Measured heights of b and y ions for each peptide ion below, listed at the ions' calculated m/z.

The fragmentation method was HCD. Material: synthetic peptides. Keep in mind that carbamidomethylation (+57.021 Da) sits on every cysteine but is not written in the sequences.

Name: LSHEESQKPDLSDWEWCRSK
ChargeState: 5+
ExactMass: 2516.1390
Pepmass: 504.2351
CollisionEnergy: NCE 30
mz: [147.1128, 201.1234, 368.6816, 433.2029, 467.2249, 526.2426, 526.9050, 550.2766, 576.2700, 583.7560, 627.2720, 683.8141, 684.3145, 736.3559, 741.3275, 789.8539, 865.3985]
i: [57, 33, 26, 17, 36, 100, 34, 62, 48, 46, 47, 24, 36, 87, 17, 98, 24]
assignment: ["y1", "b2", "y5 2+", "y6 2+", "b4", "y7 2+", "y12 3+", "y4", "b10 2+", "y8 2+", "y9 2+", "y10 2+", "y16 3+", "y5", "y11 2+", "y12 2+", "y6"]

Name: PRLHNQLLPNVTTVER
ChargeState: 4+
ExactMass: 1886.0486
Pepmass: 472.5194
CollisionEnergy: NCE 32
mz: [175.1190, 202.1186, 252.6425, 254.1611, 287.1681, 303.1663, 304.1616, 309.6772, 373.7065, 395.2280, 403.2299, 430.2485, 461.9334, 486.7905, 504.2776, 535.3169, 592.3384, 597.3392, 605.3253, 618.3470, 641.8726, 704.3937, 746.4056, 859.4897, 972.5737, 1183.6694]
i: [18, 1, 2, 2, 2, 4, 13, 5, 52, 2, 35, 90, 5, 100, 98, 9, 55, 2, 70, 4, 9, 6, 4, 9, 33, 2]
assignment: ["y1", "y3 2+", "y4 2+", "b2", "b7 3+", "y5 2+", "y2", "b5 2+", "b6 2+", "b10 3+", "y3", "b7 2+", "b12 3+", "b8 2+", "y4", "b9 2+", "b10 2+", "y15 3+", "y5", "b5", "b11 2+", "y6", "b6", "b7", "b8", "b10"]

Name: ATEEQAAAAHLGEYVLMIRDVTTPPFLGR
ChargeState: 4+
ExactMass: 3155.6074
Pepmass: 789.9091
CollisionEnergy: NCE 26
mz: [173.0921, 175.1190, 295.1765, 302.1347, 343.7029, 394.2267, 431.1772, 490.7253, 492.2929, 547.2673, 559.2358, 589.3456, 629.8488, 630.2729, 640.2993, 686.3908, 686.3984, 701.3101, 721.8309, 751.9110, 787.4461, 795.7631, 808.4531, 819.4421, 843.1212, 857.9873, 866.8002, 888.4938, 893.4274, 909.4864, 939.5189, 952.5006, 995.5148, 1004.0402, 1029.1974, 1032.5510, 1089.0930, 1157.6224, 1185.5916, 1193.1410, 1228.6595, 1236.1154, 1264.1781, 1442.6547]
i: [41, 2, 2, 9, 54, 5, 18, 2, 2, 2, 13, 17, 2, 12, 3, 37, 37, 4, 5, 21, 5, 11, 33, 36, 74, 13, 92, 4, 2, 66, 13, 82, 100, 6, 8, 38, 17, 16, 2, 8, 10, 6, 3, 2]
assignment: ["b2", "y1", "y5 2+", "b3", "y6 2+", "y7 2+", "b4", "b10 2+", "y4", "b11 2+", "b5", "y5", "y11 2+", "b6", "b13 2+", "y12 2+", "y6", "b7", "b14 2+", "y13 2+", "y7", "y21 3+", "y14 2+", "y22 3+", "y23 3+", "y15 2+", "y24 3+", "y8", "b17 2+", "y25 3+", "y16 2+", "y26 3+", "y27 3+", "y17 2+", "y28 3+", "y18 2+", "y19 2+", "y20 2+", "b22 2+", "y21 2+", "y22 2+", "b23 2+", "y23 2+", "b14"]

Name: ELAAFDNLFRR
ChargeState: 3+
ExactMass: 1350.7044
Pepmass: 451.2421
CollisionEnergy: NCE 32
mz: [175.1190, 239.6479, 243.1339, 296.1899, 331.2201, 353.2114, 410.7249, 478.2885, 484.2591, 519.7776, 555.2961, 591.3726, 611.8382, 705.4155, 820.4424, 967.5108]
i: [11, 1, 4, 1, 1, 51, 20, 2, 74, 72, 100, 1, 4, 1, 1, 1]
assignment: ["y1", "y3 2+", "b2", "y4 2+", "y2", "y5 2+", "y6 2+", "y3", "y7 2+", "y8 2+", "y9 2+", "y4", "y10 2+", "y5", "y6", "y7"]

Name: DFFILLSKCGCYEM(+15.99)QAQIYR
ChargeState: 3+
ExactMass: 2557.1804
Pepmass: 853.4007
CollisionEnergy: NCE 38
mz: [175.1190, 263.1026, 338.1823, 410.1711, 451.2664, 523.2551, 579.3250, 650.3621, 778.4206, 861.8735, 905.3895, 925.4560, 1054.4987, 1217.5619]
i: [25, 100, 19, 60, 14, 20, 26, 23, 24, 9, 7, 10, 8, 10]
assignment: ["y1", "b2", "y2", "b3", "y3", "b4", "y4", "y5", "y6", "y13 2+", "y14 2+", "y7", "y8", "y9"]

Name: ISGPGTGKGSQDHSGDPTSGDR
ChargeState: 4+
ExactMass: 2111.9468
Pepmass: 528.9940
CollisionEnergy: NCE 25
mz: [175.1190, 201.1234, 316.6536, 347.1674, 434.1994, 437.2092, 494.5587, 514.7232, 535.2471, 560.5922, 619.2770, 632.2998, 638.2842, 667.2949, 708.2927, 741.3344, 891.3802]
i: [1, 9, 2, 2, 6, 1, 3, 1, 1, 2, 8, 12, 55, 100, 2, 5, 1]
assignment: ["y1", "b2", "y6 2+", "y3", "y4", "b14 3+", "b16 3+", "y10 2+", "y5", "b18 3+", "y19 3+", "y6", "y20 3+", "y21 3+", "y14 2+", "b16 2+", "y9"]

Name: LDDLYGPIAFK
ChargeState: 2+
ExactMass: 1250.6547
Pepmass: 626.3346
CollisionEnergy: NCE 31
mz: [147.1128, 229.1183, 294.1812, 344.1452, 365.2183, 457.2293, 569.7926, 575.3552, 632.3766, 795.4399, 908.5240, 958.4880, 1023.5510]
i: [96, 52, 24, 88, 22, 11, 14, 12, 91, 100, 21, 29, 44]
assignment: ["y1", "b2", "y2", "b3", "y3", "b4", "y10 2+", "y5", "y6", "y7", "y8", "b9", "y9"]

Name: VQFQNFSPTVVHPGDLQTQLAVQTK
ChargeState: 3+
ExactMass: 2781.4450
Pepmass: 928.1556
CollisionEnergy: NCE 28
mz: [147.1128, 228.1343, 248.1605, 375.2027, 376.2191, 503.2613, 546.3246, 617.3042, 699.8830, 764.3726, 768.4125, 966.5311, 1010.0471, 1083.5813, 1140.6028, 1204.6321, 1278.1663, 1398.7587]
i: [9, 100, 9, 24, 17, 5, 8, 9, 16, 9, 20, 60, 79, 39, 59, 22, 52, 31]
assignment: ["y1", "b2", "y2", "b3", "y3", "b4", "y5", "b5", "y13 2+", "b6", "y14 2+", "y18 2+", "y19 2+", "y20 2+", "y21 2+", "y22 2+", "y23 2+", "y13"]

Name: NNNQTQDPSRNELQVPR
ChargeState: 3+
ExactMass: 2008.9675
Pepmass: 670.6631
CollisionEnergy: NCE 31
mz: [175.1190, 229.0931, 272.1717, 306.6950, 343.1360, 371.2401, 471.1946, 499.2987, 549.8044, 598.3307, 612.3828, 655.8442, 719.8735, 770.3973, 834.4266, 855.4683, 891.4481, 948.4695]
i: [2, 16, 5, 1, 6, 3, 3, 5, 2, 100, 6, 19, 29, 51, 29, 4, 42, 5]
assignment: ["y1", "b2", "y2", "y5 2+", "b3", "y3", "b4", "y4", "y9 2+", "y10 2+", "y5", "y11 2+", "y12 2+", "y13 2+", "y14 2+", "y7", "y15 2+", "y16 2+"]

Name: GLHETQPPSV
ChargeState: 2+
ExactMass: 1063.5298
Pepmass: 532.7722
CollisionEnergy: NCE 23
mz: [118.0863, 205.1183, 302.1711, 308.1717, 333.6639, 382.1903, 399.2238, 430.7167, 437.2143, 474.2327, 538.2620, 666.3206, 763.3734, 947.4581]
i: [3, 1, 20, 2, 1, 17, 100, 20, 5, 21, 5, 83, 17, 5]
assignment: ["y1", "y2", "y3", "b3", "b6 2+", "b7 2+", "y4", "b8 2+", "b4", "b9 2+", "b5", "b6", "b7", "b9"]

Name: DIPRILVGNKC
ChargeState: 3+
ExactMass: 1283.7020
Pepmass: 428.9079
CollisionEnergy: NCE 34
mz: [179.0485, 229.1183, 241.6397, 289.1418, 307.1435, 421.1864, 478.2079, 482.2722, 528.8028, 577.2762, 595.3562, 690.3604, 708.4403, 803.4444]
i: [60, 20, 2, 3, 30, 6, 34, 12, 100, 17, 16, 2, 13, 2]
assignment: ["y1", "b2", "b4 2+", "y5 2+", "y2", "y3", "y4", "b4", "y9 2+", "y5", "b5", "y6", "b6", "y7"]